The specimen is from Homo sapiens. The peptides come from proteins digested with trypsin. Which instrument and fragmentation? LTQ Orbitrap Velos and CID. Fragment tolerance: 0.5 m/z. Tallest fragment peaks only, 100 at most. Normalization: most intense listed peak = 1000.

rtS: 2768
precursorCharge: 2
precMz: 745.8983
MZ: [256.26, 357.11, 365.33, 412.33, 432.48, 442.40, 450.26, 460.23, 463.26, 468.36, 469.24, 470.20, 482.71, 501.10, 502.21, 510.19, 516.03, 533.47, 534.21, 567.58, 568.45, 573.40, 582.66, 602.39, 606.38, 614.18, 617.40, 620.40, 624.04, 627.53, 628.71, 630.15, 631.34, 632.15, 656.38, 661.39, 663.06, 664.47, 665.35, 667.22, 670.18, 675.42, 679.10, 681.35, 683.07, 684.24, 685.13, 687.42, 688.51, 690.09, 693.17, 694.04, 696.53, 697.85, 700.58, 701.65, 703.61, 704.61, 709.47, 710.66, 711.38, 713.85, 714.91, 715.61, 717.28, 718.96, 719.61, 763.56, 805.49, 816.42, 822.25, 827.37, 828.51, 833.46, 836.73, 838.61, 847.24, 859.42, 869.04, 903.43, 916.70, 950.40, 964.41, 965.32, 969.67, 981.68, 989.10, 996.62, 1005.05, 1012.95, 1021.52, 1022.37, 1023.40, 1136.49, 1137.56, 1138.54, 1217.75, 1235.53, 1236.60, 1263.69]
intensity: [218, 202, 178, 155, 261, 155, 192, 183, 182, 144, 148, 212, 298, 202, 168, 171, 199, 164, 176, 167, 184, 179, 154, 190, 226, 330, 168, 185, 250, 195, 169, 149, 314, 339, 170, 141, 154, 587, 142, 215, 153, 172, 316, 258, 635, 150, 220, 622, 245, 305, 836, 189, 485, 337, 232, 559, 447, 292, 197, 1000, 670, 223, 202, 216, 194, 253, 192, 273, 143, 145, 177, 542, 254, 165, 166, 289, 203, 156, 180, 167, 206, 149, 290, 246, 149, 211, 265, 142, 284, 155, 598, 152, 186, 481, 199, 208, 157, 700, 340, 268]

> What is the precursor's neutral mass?
The m/z less the proton mass (1.00728), all multiplied by 2, is 1489.782 Da.

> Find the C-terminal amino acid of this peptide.
It is lysine (K).

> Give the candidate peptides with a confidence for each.
VQELGHGC[+57.0215]AALVTK[+8.0142] [secure, 99%]

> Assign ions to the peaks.
256.26 = y2 | 357.11 = b3 | 450.26 = y4-H2O | 468.36 = y4 | 470.20 = b4 | 482.71 = y9++ | 510.19 = b5-NH3 | 632.15 = y12++ | 664.47 = b6 | 665.35 = b6 iso1 | 696.53 = y13++ | 827.37 = y8 | 828.51 = y8 iso1 | 964.41 = y9 | 1021.52 = y10 | 1022.37 = y10 iso1 | 1023.40 = b10 | 1136.49 = b11 | 1137.56 = b11 iso1 | 1235.53 = b12 | 1236.60 = b12 iso1 | 1263.69 = y12

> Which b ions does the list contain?
b3, b4, b6, b10, b11 and b12.